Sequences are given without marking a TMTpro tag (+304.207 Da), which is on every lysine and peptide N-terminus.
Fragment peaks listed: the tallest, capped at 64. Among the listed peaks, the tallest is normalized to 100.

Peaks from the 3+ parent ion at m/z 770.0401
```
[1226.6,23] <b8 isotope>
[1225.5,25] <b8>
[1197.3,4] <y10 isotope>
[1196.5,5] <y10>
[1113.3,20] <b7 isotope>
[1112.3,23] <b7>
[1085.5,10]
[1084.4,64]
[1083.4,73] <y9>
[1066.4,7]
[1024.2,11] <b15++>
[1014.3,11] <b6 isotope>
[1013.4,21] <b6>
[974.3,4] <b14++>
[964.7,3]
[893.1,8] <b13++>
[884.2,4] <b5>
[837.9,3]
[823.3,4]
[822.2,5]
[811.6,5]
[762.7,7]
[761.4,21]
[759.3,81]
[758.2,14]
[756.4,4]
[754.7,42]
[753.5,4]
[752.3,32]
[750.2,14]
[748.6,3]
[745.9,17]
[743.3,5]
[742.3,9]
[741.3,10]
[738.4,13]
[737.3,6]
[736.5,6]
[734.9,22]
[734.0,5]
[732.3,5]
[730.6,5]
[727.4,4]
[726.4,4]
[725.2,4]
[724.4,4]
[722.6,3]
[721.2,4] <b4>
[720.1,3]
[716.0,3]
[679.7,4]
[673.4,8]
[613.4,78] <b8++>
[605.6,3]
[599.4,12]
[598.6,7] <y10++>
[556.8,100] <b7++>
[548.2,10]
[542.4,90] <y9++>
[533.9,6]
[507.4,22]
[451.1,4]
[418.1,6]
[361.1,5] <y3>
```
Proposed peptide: EGDDYEVIPNSNFYVSR [0.90]
Mods: only the fixed ones
Molecular formula: C96[13C]7H151N23[15N]2O35
Precursor error: +0.2 ppm
Explained intensity: 50%
Bond coverage: 8 of 16
Taxon: Homo sapiens
Residues whose order the peaks leave open: E1-D4, P9-F13, S16-R17

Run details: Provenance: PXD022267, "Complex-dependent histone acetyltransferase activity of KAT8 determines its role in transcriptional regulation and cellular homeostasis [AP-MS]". The sample material stems from Homo sapiens. Sample details: strain: THP-1; material: cells, anti-FLAG immunoprecipitate; treatment: anti-FLAG pull-down; mixed bait: parental, FLAG-KANSL2, FLAG-KANSL3, FLAG-KAT8. Protein cleavage by trypsin. Recorded with CID fragmentation (instrument: Orbitrap Fusion Lumos). The fragment scans are low resolution (about ±0.5 m/z).